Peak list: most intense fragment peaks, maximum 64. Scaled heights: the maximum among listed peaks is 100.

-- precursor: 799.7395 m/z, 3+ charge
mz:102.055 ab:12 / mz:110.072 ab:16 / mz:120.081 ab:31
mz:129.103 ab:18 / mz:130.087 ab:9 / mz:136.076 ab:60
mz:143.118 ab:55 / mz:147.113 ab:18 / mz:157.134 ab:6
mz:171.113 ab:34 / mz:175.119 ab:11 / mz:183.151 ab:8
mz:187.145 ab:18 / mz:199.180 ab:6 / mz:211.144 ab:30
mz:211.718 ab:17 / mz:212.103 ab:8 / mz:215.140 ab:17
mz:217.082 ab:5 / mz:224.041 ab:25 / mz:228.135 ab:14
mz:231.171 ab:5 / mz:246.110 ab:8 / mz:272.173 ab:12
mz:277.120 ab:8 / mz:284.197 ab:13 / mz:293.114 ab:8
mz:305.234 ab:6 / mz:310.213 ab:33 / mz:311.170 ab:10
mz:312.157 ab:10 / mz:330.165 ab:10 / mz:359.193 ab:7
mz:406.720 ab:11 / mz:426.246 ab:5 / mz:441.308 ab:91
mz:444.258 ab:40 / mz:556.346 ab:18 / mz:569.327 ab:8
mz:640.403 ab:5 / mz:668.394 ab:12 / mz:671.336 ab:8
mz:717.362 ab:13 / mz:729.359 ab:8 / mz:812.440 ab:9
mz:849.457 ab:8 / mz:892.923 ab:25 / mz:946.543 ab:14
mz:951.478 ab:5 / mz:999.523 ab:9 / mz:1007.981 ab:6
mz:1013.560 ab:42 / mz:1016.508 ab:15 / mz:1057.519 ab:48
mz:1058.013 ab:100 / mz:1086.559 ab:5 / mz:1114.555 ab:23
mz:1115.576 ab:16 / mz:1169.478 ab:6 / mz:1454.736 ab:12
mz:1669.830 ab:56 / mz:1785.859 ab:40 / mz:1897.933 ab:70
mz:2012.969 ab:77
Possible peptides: {"GIITDLDNTLVEWDRPN(deam)ATPR": "secure, 99%"}
Modifications: deamidation on N17
Molecular formula: C104H165N29O36
Mass error: -0.2 ppm
Cleavages seen: 12 of 20
Protein match: Probable phosphatase YqeG (yqeG, P54452)
Organism: Bacillus subtilis
Precursor neutral mass: 2396.197 Da
Order taken from the database: G1-I2, N8-T9, V11-D14, R15-N17, A18-T19
Ion assignments: [(175.119, "y1"), (272.173, "y2"), (444.258, "y4"), (812.440, "y7"), (406.720, "y7(2+)"), (671.336, "y11(2+)"), (1454.736, "y12"), (1669.830, "y14"), (892.923, "y15(2+)"), (1897.933, "y16"), (2012.969, "y17"), (1057.519, "y18(2+)"), (171.113, "b2"), (284.197, "b3"), (426.246, "y4-H2O"), (143.118, "a2"), (312.157, "int. ITD-H2O"), (330.165, "int. ITD"), (102.055, "immonium E"), (1058.013, "y18(2+)+i")]

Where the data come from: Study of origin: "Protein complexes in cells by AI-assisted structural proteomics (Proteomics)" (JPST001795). Taxonomy: Bacillus subtilis subsp. subtilis str. 168. Sample details: strain: 168. Enzymatic digestion was performed using trypsin. Run on Q Exactive.